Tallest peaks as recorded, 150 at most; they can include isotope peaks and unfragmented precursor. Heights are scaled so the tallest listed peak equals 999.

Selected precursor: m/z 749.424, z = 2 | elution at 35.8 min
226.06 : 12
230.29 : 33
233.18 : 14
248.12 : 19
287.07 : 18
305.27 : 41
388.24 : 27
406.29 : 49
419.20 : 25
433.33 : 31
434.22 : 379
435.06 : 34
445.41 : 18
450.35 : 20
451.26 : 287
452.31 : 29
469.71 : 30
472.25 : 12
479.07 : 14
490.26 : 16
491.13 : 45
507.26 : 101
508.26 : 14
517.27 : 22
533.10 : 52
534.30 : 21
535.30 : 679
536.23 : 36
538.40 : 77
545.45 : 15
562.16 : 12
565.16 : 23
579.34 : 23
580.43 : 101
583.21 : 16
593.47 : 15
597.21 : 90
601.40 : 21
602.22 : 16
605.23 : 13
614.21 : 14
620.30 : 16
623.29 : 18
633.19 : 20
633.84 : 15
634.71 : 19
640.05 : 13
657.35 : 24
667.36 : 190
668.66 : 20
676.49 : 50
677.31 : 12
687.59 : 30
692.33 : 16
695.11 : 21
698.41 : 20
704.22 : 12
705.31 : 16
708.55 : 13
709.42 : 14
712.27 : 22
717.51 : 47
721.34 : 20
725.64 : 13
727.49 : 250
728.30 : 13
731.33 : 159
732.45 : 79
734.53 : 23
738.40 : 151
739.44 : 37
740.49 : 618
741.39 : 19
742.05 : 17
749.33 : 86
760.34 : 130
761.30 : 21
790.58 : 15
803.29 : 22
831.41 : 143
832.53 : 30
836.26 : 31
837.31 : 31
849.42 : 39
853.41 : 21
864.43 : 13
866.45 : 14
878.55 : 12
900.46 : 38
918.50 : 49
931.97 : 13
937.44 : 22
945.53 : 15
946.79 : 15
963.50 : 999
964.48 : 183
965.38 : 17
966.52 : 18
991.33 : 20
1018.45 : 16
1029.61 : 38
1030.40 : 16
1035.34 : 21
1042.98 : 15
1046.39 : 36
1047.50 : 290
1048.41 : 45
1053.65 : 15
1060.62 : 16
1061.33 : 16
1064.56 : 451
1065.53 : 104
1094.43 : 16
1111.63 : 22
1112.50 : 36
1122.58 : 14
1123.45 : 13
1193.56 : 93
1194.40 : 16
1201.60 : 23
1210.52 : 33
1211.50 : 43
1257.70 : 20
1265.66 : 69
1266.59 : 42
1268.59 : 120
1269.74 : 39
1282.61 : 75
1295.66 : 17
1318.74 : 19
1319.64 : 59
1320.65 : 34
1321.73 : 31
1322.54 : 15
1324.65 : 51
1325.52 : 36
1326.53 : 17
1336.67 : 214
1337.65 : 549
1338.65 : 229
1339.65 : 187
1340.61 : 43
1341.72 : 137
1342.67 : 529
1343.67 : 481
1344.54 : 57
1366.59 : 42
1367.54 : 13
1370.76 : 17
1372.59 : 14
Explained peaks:
y1 +K[TMTpro] 451.26
y2 +E 580.43
y3 +S 667.36
y4 +A 738.40
y6 +PQ 963.50
y7 +T 1064.56
b1 +[TMTpro]-E 434.22
b2 +T 535.30
b4 +PQ 760.34
b5 +A 831.41
b6 +S 918.50
b7 +E 1047.50
y1-H2O 433.33
y5-NH3 849.42
b2-H2O 517.27
b6-H2O 900.46
a1 406.29
a2 507.26
p-H2O++ 740.49
b1 13C 435.06
y1 13C 452.31
b2 13C 536.23
y4 13C 739.44
b4 13C 761.30
b5 13C 832.53
y6 13C 964.48
b7 13C 1048.41
y7 13C 1065.53
Call: [TMTpro]-ETPQASEK[TMTpro] (confident)
From protein: G protein-regulated inducer of neurite outgrowth 1 (GPRIN1, Q7Z2K8) | Protein positions: 662-669 | Taxon: Homo sapiens | Neutral mass: 1496.833 Da

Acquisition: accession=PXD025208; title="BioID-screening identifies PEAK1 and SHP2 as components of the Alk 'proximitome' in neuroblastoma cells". Source organism: Homo sapiens. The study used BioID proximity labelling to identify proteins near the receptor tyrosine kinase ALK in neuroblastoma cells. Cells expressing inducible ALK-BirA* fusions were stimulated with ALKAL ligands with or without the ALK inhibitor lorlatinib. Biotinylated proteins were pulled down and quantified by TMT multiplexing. Protease: trypsin. These are CID spectra acquired on Orbitrap Fusion Lumos. Low-resolution MS/MS; allow 0.5 m/z on fragment masses.